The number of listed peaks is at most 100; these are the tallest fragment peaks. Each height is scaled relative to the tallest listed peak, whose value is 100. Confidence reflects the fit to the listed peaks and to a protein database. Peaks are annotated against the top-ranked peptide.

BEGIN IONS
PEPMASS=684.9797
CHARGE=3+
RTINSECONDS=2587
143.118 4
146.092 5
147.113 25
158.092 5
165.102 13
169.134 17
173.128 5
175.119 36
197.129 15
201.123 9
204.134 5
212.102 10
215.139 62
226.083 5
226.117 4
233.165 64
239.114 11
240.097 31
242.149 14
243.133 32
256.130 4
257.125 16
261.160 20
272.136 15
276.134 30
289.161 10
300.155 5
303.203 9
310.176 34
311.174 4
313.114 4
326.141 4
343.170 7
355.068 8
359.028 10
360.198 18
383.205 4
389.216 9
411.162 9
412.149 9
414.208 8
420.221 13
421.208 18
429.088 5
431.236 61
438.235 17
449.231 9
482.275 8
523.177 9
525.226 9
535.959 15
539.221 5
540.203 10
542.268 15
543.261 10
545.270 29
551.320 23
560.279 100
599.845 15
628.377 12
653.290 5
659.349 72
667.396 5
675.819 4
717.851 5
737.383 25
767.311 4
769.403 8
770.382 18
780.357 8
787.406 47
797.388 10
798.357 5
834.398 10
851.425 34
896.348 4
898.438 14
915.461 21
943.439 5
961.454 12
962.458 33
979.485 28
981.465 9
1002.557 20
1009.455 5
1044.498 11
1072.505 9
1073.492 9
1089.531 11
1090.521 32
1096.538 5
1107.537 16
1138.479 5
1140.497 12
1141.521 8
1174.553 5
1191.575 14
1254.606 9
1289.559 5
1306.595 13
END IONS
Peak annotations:
  175.119 y1
  289.161 y2
  360.198 y3
  431.236 y4
  560.279 y5
  659.349 y6
  787.406 y7
  915.461 y8
  1044.498 y9
  1191.575 y10
  1306.595 y11
  717.851 y12^2
  243.133 b2
  1138.479 b9
  158.092 y1-NH3
  272.136 y2-NH3
  343.170 y3-NH3
  414.208 y4-NH3
  542.268 y5-H2O
  770.382 y7-NH3
  898.438 y8-NH3
  449.231 y8-H2O^2
  1174.553 y10-NH3
  798.357 b7-CH4SO
  215.139 a2
  257.125 internal AAN
  300.155 internal VEA
Possible peptides:
#1 LENDM[Oxidation]KDFEQQVEAANR, firm
Formula: C84H133N25O33S; Intensity explained: 40%; Bonds covered: 13 of 16; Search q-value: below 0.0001; Observed mass: 2051.917 Da; Order taken from the database: L1-E2, N3-M5

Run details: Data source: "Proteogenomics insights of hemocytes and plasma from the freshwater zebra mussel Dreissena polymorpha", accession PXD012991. The sample material stems from Dreissena polymorpha. Proteolysis was carried out with trypsin. Data were collected on Q Exactive.